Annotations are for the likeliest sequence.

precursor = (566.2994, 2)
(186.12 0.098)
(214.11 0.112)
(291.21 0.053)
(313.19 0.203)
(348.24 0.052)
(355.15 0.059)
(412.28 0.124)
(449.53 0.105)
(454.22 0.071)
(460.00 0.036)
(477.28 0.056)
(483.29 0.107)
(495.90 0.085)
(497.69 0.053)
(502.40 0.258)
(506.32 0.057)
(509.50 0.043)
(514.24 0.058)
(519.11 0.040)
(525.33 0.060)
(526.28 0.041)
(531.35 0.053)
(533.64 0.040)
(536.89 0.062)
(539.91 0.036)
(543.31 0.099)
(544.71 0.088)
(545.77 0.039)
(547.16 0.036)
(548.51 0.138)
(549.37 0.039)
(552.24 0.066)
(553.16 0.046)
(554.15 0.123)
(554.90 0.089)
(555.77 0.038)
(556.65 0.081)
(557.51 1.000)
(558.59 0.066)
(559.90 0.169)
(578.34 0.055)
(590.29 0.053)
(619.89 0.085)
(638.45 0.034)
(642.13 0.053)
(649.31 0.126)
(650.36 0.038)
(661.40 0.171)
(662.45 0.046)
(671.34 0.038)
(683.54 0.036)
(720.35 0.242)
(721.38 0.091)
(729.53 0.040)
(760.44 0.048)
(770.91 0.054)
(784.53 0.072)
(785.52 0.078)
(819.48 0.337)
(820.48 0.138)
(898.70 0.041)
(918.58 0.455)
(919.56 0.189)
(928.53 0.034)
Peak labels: 291.21: y_3+, 348.24: y_4+, 578.34: y_6+, 649.31: y_7+, 720.35: y_8+, 819.48: y_9+, 918.58: y_10+, 214.11: b_2+, 313.19: b_3+, 412.28: b_4+, 483.29: b_5+, 784.53: b_8+, 928.53: b_10+, 186.12: a_2+ or y_2-H2O+, 557.51: precursor-H2O++, 650.36: y_7+ isotope, 721.38: y_8+ isotope, 820.48: y_9+ isotope, 919.56: y_10+ isotope
Possible sequences:
1) NVVVAAETGSGK (99%)
Modified residues: none
Chemical formula: C47H82N14O18
Calculated mass: 1130.5932 Da
Mass error: -7.9 ppm
Intensity explained: 53%
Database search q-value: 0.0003
Protein match: ATP-dependent RNA helicase (CHLRE_03g166650v5, A0A2K3DWS4)
Residues: 136-147
Precursor neutral mass: 1130.584 Da

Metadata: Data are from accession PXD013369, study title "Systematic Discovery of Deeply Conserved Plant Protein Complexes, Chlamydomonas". Sample origin: Chlamydomonas reinhardtii. Native lysis (liquid N2 grinding, freeze-thaw, NP40 buffer, sonication) or CelLytic PN nuclear extraction; SEC (BioSep-SEC-s4000) or mixed-bed ion exchange (PolyWAX-PolyWAX-PolyCAT); trypsin digestion (SP3 or in solution); C18 desalting; 75 min topspeed CID LC-MS/MS on Orbitrap Fusion or Fusion Lumos. Conditions of this sample: run type: fraction series; strain: UTEX 2337 (cell wall-less); material: whole cells; extract: nuclear extract (CelLytic PN kit); method: size exclusion fractionation (BioSep-SEC-s4000), Orbitrap Fusion; fraction: 34. Proteins were cut into peptides with trypsin. Fragment m/z values are accurate only to about 0.5.